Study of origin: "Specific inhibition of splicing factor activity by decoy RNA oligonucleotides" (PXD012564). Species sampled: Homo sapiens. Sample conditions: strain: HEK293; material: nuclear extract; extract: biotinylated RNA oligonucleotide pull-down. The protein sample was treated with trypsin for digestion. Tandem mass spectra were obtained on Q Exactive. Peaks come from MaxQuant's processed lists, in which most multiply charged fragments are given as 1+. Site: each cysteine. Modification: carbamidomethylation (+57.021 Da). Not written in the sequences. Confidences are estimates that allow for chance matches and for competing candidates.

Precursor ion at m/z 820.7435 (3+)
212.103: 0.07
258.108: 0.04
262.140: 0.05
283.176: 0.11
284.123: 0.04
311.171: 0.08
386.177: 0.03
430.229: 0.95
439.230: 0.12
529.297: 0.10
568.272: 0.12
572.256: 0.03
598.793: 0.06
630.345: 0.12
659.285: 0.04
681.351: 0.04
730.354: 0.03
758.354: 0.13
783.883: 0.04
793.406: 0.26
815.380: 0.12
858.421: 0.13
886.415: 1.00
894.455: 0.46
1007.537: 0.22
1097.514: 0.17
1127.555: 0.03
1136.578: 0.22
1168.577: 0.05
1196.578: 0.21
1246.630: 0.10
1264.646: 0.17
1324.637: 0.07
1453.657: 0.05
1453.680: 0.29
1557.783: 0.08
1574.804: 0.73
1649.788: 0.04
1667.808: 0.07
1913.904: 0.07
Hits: {"GRGDWSVGAPGGVQEITYTVPADK": "high, 99%"}
Mods: none | Elemental formula: C108H166N30O36 | Theoretical neutral mass: 2459.2081 Da | Matched intensity: 96% | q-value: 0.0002 | From protein: Far upstream element-binding protein 3 (FUBP3, Q96I24) | Organism: Homo sapiens | Neutral mass: 2459.209 Da | Residues whose order the peaks leave open: G1-D4, P10-G12, P21-A22, D23-K24
Peak assignments:
internal PGG	212.103
internal QE	258.108
y2+	262.140
internal PAD	284.123
internal PGGV	311.171
b4+	386.177
y4+	430.229
internal PGGVQ	439.230
y5+	529.297
internal PGGVQE	568.272
b5+	572.256
b13++	598.793
y6+	630.345
b6+	659.285
b7+	758.354
b16++	783.883
y7+	793.406
b8+	815.380
a9+	858.421
b9+	886.415
y8+	894.455
y9+	1007.537
b12+	1097.514
y10+	1136.578
a13+	1168.577
b13+	1196.578
y11-H2O+	1246.630
y11+	1264.646
b14+	1324.637
b15+	1453.680
y15-NH3+	1557.783
y15+	1574.804
b17-H2O+	1649.788
b17+	1667.808
b19-H2O+	1913.904